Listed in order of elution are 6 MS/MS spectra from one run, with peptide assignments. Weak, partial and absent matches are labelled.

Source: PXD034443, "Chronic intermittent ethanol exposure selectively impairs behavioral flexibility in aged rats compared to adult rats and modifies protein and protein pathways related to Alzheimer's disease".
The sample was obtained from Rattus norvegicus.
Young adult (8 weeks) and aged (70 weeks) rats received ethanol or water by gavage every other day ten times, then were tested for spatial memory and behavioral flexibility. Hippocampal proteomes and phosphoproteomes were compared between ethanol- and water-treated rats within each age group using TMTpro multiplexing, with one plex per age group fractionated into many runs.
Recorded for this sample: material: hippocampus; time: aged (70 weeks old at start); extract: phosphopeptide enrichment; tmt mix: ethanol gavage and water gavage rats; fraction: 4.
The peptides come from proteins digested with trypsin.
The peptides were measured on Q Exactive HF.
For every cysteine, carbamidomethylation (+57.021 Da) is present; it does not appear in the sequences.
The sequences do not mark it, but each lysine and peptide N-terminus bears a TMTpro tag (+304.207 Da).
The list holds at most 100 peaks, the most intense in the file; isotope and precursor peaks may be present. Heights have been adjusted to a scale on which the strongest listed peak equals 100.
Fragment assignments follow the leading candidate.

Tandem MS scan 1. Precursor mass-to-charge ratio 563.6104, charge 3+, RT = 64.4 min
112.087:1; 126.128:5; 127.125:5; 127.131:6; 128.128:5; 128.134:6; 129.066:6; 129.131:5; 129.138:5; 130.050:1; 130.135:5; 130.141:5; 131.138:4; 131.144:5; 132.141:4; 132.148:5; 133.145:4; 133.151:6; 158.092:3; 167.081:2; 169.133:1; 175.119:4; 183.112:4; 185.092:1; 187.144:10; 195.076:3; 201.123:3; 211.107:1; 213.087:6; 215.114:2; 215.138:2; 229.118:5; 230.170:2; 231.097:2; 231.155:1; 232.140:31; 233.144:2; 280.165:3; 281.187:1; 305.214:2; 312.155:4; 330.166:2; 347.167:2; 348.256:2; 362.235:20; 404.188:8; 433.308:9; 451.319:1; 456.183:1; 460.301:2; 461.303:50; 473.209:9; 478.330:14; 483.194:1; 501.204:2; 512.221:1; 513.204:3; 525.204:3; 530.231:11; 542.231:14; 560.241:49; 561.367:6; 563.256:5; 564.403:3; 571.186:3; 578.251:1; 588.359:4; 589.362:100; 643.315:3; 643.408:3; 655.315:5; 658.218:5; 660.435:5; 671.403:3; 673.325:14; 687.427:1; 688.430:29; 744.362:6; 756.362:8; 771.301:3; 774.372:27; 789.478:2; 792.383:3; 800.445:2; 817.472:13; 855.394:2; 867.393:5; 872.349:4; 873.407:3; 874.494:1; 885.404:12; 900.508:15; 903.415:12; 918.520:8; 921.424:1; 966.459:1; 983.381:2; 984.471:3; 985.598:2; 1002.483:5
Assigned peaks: 589.362 b3, 461.303 b2, 560.241 y6-H3PO4, 232.140 y2, 688.430 b4, 774.372 y8-H3PO4, 362.235 b1, 900.508 b6-H2O, 673.325 y7-H3PO4, 817.472 b5, 903.415 y9-H3PO4, 187.144 internal TI-CO, 433.308 a2, 473.209 y5-H3PO4, 918.520 b6, 404.188 y4, 133.151 tag reporter, 561.367 a3, 213.087 internal ET-H2O, 127.131 tag reporter, 128.134 tag reporter, 128.128 tag reporter, 130.141 tag reporter, 126.128 tag reporter, 660.435 a4, 129.138 tag reporter, 132.148 tag reporter, 131.144 tag reporter, 129.131 tag reporter, 1002.483 y10-H3PO4, 130.135 tag reporter, 658.218 y6, 127.125 tag reporter, 229.118 internal VE, 183.112 internal IS-H2O, 132.141 tag reporter, 131.138 tag reporter, 872.349 y8, 175.119 y1, 133.145 tag reporter, 312.155 internal VET-H2O, 671.403 b4-NH3, 771.301 y7, 158.092 y1-NH3, 201.123 internal IS, 571.186 y5, 215.114 y2-NH3, 800.445 b5-NH3, 305.214 intact tag, 233.144 y2 13C, 501.204 y9(2+), 789.478 a5, 231.097 internal ET, 215.138 internal TI, 347.167 y3, 983.381 y9-H2O, 330.166 internal VET, 112.087 imm R-NH3, 211.107 internal VE-H2O
Best hit: GVQVETISS[Phospho]GDGR (98%)
Molecular formula: C60[13C]7H115N18[15N]2O28P
Error: -0.5 ppm

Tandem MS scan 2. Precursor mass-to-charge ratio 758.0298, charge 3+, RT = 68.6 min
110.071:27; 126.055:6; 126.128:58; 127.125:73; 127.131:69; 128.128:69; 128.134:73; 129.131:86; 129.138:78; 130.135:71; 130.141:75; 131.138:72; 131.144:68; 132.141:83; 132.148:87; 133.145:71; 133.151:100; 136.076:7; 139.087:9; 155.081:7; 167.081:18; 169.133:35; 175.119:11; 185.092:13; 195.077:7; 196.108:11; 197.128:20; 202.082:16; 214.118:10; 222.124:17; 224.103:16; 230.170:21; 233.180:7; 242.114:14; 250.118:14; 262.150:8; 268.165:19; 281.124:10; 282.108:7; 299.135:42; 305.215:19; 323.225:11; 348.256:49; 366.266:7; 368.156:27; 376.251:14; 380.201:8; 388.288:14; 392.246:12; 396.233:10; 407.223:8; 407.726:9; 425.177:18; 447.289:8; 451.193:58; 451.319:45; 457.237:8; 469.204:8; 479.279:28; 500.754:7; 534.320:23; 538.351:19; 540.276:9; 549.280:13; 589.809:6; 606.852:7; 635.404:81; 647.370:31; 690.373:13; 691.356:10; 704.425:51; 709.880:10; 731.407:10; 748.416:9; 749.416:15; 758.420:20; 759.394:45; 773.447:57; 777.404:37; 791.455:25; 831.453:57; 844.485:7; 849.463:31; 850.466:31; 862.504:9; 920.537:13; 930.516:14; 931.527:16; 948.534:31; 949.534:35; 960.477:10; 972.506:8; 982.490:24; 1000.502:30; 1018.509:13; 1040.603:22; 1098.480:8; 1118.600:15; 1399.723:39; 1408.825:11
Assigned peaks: 133.151 tag reporter, 132.148 tag reporter, 129.131 tag reporter, 132.141 tag reporter, 635.404 y3, 129.138 tag reporter, 130.141 tag reporter, 128.134 tag reporter, 127.125 tag reporter, 131.138 tag reporter, 130.135 tag reporter, 133.145 tag reporter, 128.128 tag reporter, 127.131 tag reporter, 131.144 tag reporter, 126.128 tag reporter, 704.425 y4-H3PO4, 348.256 a1, 451.319 y1, 777.404 b6-H3PO4, 791.455 y5-H3PO4, 534.320 b3, 305.215 intact tag, 268.165 internal PVA, 538.351 y2, 224.103 internal PGS-H2O, 242.114 internal PGS, 376.251 b1, 690.373 b5-H2O, 1018.509 b9-H3PO4, 396.233 y5-H3PO4(2+), 960.477 y6, 1098.480 b9-H2O, 447.289 b2
Best hit: AASSSS[Phospho]PGSPVASS[Phospho]PSK (60%) or AASS[Phospho]SSPGSPVASS[Phospho]PSK (15%) or AASSS[Phospho]SPGSPVASS[Phospho]PSK (15%)

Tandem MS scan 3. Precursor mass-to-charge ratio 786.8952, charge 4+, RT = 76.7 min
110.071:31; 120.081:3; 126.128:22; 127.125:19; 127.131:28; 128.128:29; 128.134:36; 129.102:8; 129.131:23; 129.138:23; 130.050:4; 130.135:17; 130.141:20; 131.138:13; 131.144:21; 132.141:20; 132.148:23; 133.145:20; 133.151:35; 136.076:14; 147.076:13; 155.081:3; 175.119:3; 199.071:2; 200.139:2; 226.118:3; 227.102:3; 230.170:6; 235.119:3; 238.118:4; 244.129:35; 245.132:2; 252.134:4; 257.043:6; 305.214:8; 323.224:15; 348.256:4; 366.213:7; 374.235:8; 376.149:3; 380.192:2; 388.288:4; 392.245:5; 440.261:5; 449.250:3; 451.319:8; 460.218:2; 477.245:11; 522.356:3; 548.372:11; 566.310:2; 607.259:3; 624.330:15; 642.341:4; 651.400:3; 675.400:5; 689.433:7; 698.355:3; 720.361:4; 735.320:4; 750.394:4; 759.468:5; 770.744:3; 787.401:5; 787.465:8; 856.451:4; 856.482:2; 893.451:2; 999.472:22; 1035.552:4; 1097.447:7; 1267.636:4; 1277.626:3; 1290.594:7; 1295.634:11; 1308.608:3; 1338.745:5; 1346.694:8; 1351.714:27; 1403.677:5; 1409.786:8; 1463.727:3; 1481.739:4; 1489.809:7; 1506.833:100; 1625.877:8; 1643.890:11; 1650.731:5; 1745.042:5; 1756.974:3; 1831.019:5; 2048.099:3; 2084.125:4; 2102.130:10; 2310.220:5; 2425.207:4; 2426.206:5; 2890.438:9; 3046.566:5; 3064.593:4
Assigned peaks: 1506.833 y11, 128.134 tag reporter, 133.151 tag reporter, 110.071 imm H, 128.128 tag reporter, 127.131 tag reporter, 132.148 tag reporter, 129.138 tag reporter, 129.131 tag reporter, 126.128 tag reporter, 999.472 b6-H3PO4, 131.144 tag reporter, 130.141 tag reporter, 132.141 tag reporter, 133.145 tag reporter, 127.125 tag reporter, 130.135 tag reporter, 624.330 b3-H3PO4, 136.076 imm Y, 131.138 tag reporter, 548.372 y2, 1295.634 y19(2+), 1643.890 y12, 451.319 y1, 1409.786 y10, 1625.877 y12-H2O, 305.214 intact tag, 1290.594 b8-H3PO4, 1097.447 b6, 1489.809 y11-NH3, 1338.745 y9, 1403.677 b9-H3PO4, 392.245 b1, 120.081 imm F, 376.149 internal PYD, 2048.099 y15, 235.119 internal HP, 1756.974 y13
Best hit: SYS[Phospho]PYDYQLHPAASNQSFRPK (98%)
Molecular formula: C127[13C]14H209N32[15N]4O43P
Error: +4.9 ppm

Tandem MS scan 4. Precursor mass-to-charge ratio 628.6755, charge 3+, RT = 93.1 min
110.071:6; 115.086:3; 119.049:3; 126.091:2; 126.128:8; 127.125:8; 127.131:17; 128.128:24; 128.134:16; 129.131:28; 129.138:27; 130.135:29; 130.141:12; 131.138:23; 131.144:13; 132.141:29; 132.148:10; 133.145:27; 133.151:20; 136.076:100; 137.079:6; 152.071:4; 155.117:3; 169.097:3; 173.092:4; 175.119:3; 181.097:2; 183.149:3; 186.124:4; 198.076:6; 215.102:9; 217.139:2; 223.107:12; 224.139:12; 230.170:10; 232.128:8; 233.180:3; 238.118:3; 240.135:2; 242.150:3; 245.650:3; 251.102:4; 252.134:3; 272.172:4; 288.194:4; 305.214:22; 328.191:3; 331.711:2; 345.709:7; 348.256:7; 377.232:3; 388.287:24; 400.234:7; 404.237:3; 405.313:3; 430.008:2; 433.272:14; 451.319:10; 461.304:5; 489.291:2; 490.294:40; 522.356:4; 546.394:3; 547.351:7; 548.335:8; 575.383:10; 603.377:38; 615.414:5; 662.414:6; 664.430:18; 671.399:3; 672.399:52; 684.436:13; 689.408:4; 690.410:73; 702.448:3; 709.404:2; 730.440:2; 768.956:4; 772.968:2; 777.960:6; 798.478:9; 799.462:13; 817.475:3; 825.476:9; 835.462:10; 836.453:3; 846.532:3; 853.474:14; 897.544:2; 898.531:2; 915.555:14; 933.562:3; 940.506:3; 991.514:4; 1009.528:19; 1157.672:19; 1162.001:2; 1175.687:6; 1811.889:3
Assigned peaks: 136.076 imm Y, 690.410 b4, 672.399 b4-H2O, 490.294 b2, 603.377 b3, 132.141 tag reporter, 130.135 tag reporter, 129.131 tag reporter, 129.138 tag reporter, 133.145 tag reporter, 128.128 tag reporter, 131.138 tag reporter, 305.214 intact tag, 133.151 tag reporter, 1009.528 b7-H3PO4, 664.430 y3, 127.131 tag reporter, 128.134 tag reporter, 853.474 b5, 433.272 b1, 131.144 tag reporter, 223.107 internal SY-CO, 130.141 tag reporter, 132.148 tag reporter, 575.383 a3, 835.462 b5-H2O, 215.102 y2-NH3, 825.476 a5, 126.128 tag reporter, 127.125 tag reporter, 232.128 y2, 547.351 internal KN, 137.079 imm Y 13C, 662.414 a4, 777.960 b9-H3PO4(2+), 251.102 internal SY, 940.506 b6, 546.394 internal LK, 846.532 y5-H3PO4, 836.453 b5-NH3, 933.562 y6-H3PO4
Best hit: QGLSYSS[Phospho]LKNV (98%)
Molecular formula: C68[13C]14H137N16[15N]4O27P
Error: -0.2 ppm

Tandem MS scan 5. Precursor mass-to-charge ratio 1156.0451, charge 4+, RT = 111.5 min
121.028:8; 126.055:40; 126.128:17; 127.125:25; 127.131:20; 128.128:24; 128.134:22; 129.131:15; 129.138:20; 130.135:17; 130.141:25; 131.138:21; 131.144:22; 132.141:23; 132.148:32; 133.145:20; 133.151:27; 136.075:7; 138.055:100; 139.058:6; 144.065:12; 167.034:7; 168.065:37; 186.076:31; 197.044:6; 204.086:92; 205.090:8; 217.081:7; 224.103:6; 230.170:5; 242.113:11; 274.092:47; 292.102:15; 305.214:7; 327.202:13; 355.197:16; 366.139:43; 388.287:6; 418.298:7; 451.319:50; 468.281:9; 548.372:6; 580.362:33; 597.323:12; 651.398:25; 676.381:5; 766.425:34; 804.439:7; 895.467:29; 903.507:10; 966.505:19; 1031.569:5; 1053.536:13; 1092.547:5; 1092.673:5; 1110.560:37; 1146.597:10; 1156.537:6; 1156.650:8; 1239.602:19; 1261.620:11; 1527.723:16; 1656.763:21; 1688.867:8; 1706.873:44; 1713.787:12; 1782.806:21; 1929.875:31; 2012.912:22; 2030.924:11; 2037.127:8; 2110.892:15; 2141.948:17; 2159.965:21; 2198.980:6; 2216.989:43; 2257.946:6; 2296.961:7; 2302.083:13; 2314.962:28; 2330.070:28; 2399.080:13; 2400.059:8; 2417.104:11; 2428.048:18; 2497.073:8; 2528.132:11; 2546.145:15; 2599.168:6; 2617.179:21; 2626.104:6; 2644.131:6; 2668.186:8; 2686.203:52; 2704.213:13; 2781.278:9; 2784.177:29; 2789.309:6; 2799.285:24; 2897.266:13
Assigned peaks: 451.319 y1, 1706.873 y14, 2216.989 b17-H3PO4, 1110.560 y8, 766.425 y4, 580.362 y2, 132.148 tag reporter, 1929.875 b14-H3PO4, 895.467 y5, 2784.177 b22-H2O, 2314.962 b17, 2330.070 b18-H3PO4, 133.151 tag reporter, 127.125 tag reporter, 130.141 tag reporter, 651.398 y3, 128.128 tag reporter, 132.141 tag reporter, 131.144 tag reporter, 128.134 tag reporter, 1782.806 b13-H3PO4, 1656.763 b11, 131.138 tag reporter, 2159.965 b16-H3PO4, 2617.179 b21-H3PO4, 133.145 tag reporter, 129.138 tag reporter, 127.131 tag reporter, 966.505 y6, 1239.602 y9, 2428.048 b18, 130.135 tag reporter, 126.128 tag reporter, 1527.723 b10, 355.197 internal LPSG, 2110.892 b15-H2O, 2546.145 b20-H3PO4, 129.131 tag reporter, 1053.536 y7, 2897.266 b23-H2O, 2704.213 b22-H3PO4, 597.323 internal PSGLLE, 1713.787 b12, 2030.924 b15-H3PO4, 242.113 internal PSG, 2417.104 b19-H3PO4, 1261.620 b8, 903.507 b5, 1146.597 b7, 468.281 internal PSGLL, 2497.073 b19-H2O, 2400.059 a18, 1688.867 y14-H2O, 305.214 intact tag, 2296.961 b17-H2O, 804.439 b4, 217.081 internal SE, 418.298 b1, 2257.946 b16, 224.103 internal PSG-H2O, 2644.131 b20, 2626.104 b20-H2O, 1031.569 b6, 1092.547 y8-H2O, 676.381 b3
Best hit: LEEQVQDDHEEGS[Phospho]FTEGLSEASLPSGLLEGSAEDAEK (90%) or LEEQVQDDHEEGSFT[Phospho]EGLSEASLPSGLLEGSAEDAEK (10%)
Molecular formula: C180[13C]14H305N44[15N]4O79P
Error: +2.2 ppm

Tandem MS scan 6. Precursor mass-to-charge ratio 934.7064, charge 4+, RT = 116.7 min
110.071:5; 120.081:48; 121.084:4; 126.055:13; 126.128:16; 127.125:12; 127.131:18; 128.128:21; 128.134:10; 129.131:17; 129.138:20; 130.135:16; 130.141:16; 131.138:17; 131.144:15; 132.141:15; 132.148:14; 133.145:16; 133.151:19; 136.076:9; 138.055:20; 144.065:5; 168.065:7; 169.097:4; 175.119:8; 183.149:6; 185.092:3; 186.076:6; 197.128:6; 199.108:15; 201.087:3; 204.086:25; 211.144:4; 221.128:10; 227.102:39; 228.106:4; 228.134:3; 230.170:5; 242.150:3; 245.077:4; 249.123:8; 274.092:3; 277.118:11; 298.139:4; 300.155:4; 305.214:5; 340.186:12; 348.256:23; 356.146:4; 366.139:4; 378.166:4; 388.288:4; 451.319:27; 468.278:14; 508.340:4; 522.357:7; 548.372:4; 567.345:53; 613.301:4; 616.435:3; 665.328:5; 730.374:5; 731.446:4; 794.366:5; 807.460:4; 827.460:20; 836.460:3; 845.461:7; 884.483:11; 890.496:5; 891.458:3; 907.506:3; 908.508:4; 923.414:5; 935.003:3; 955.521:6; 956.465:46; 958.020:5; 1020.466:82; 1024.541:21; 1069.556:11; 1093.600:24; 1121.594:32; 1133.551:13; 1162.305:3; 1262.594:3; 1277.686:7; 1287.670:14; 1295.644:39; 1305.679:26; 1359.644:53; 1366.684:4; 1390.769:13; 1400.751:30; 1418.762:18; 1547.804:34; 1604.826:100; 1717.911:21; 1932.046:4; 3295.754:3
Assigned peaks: 1604.826 b13-H3PO4, 1020.466 y8, 1359.644 y11, 567.345 b2, 120.081 imm F, 956.465 y8-CH4SO, 227.102 internal PE, 1295.644 y11-CH4SO, 1547.804 b12-H3PO4, 1121.594 b8-H3PO4, 1305.679 b10-H3PO4, 1717.911 b14-H3PO4, 128.128 tag reporter, 1024.541 b7-H3PO4, 129.138 tag reporter, 827.460 b4, 133.151 tag reporter, 127.131 tag reporter, 1418.762 b11-H3PO4, 131.138 tag reporter, 129.131 tag reporter, 126.128 tag reporter, 130.135 tag reporter, 133.145 tag reporter, 130.141 tag reporter, 199.108 internal PE-CO, 132.141 tag reporter, 131.144 tag reporter, 132.148 tag reporter, 468.278 b1, 1133.551 y9, 340.186 internal PEL, 127.125 tag reporter, 277.118 internal FE, 1069.556 y9-CH4SO, 884.483 b5, 128.134 tag reporter, 221.128 internal TF-CO, 136.076 imm Y, 175.119 y1, 249.123 internal TF, 955.521 b6, 197.128 internal VP, 183.149 internal LP-CO, 305.214 intact tag, 923.414 y7, 794.366 y6, 665.328 y5, 730.374 y6-CH4SO, 121.084 imm F 13C, 300.155 internal LEG, 228.106 internal PE 13C, 1932.046 b16-H3PO4, 298.139 internal EAP, 169.097 internal AP, 211.144 internal LP, 378.166 internal TFE, 1366.684 y12-CH4SO, 356.146 internal PEE, 185.092 internal PS, 1262.594 y10, 201.087 internal EA
Best hit: YVPYGAS[Phospho]PPSLEGLITFEAPELPEETLM[Oxidation]ER (98%)
Molecular formula: C160[13C]7H257N34[15N]2O56PS
Error: -1.0 ppm